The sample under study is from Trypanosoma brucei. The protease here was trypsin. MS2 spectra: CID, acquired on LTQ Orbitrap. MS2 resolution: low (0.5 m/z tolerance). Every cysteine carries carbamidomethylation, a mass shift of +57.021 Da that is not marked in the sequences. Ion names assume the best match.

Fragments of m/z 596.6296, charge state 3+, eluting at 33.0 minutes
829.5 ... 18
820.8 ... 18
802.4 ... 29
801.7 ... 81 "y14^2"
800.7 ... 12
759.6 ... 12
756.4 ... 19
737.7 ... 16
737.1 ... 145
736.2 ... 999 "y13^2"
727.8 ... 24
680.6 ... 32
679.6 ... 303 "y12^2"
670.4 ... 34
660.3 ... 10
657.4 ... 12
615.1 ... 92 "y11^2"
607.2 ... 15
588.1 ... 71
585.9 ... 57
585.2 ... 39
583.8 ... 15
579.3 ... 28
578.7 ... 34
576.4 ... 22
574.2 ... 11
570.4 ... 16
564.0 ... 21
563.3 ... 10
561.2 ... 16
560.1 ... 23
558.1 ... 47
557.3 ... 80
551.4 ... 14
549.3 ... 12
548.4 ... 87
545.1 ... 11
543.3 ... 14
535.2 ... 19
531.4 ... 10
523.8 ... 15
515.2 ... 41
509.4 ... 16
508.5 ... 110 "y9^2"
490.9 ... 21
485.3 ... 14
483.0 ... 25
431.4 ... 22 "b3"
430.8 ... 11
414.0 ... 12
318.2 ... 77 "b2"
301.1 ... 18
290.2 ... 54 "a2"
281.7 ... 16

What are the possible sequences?
1) WMLENVPAVADACRR, 0.99